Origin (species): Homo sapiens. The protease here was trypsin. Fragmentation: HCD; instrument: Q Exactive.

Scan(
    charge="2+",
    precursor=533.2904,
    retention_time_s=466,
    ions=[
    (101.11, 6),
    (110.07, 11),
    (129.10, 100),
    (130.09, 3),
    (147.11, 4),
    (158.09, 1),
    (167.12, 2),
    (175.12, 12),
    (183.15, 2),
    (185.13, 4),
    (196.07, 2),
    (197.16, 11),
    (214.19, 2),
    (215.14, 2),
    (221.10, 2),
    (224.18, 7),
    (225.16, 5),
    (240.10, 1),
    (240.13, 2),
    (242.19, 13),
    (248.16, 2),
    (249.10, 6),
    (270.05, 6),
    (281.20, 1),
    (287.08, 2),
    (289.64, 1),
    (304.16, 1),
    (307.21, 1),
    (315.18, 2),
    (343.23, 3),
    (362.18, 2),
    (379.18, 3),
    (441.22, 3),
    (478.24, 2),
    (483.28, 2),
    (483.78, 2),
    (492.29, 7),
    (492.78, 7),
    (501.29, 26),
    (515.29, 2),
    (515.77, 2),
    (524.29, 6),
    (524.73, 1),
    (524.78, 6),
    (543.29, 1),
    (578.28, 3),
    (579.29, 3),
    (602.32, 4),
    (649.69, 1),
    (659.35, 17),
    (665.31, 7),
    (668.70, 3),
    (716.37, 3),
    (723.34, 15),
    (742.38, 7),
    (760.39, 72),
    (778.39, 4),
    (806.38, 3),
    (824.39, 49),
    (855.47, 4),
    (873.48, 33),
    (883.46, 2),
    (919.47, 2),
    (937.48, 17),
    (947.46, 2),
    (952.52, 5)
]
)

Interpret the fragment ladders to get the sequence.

The precursor m/z of 533.2904 at charge 2+ translates to a neutral mass of 1064.566 Da.

y ladder (C-terminus first), start = water + proton (19.018):
y1 175.12: +156.10 = R
y3 379.18: +204.06 = perhaps G + M(+15.99) (order unknown)
y4 478.24: +99.06 = V
y5 579.29: +101.05 = T
y7 723.34: +144.05 = perhaps G + S (order unknown)
y8 824.39: +101.05 = T
y9 937.48: +113.09 = L/I
What remains between the final y ion and the whole peptide (MH+)? 128.09 = K

b ladder as read from the N-terminus, with a proton (1.007) as the base:
b2 242.19: +241.18 = perhaps K + L/I (order unknown)
b3 343.23: +101.04 = T

The steps fix KLT{144.05}TV{204.06}R, where a mass stands for residues that they leave open. Any L could be I.

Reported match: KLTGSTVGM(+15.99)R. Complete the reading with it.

GS accounts for the 144.05 gap (calc. 144.053).
GM(+15.99) accounts for the 204.06 gap (calc. 204.057).
The peptide's calculated mass is 1064.565 Da.

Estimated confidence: 99%
Assignments: 175.12 is y1 +R | 379.18 is y3 +GM(+15.99) | 478.24 is y4 +V | 579.29 is y5 +T | 723.34 is y7 +GS | 824.39 is y8 +T | 937.48 is y9 +L | 242.19 is b2 +KL | 343.23 is b3 +T | 158.09 is y1-NH3 | 315.18 is y3-CH4SO | 515.29 is y5-CH4SO | 602.32 is y6-CH4SO | 659.35 is y7-CH4SO | 760.39 is y8-CH4SO | 806.38 is y8-H2O | 873.48 is y9-CH4SO | 919.47 is y9-H2O | 224.18 is b2-H2O | 225.16 is b2-NH3 | 101.11 is a1 | 214.19 is a2 | 501.29 is prec-CH4SO^2 | 524.29 is prec-H2O^2 | 524.78 is prec-NH3^2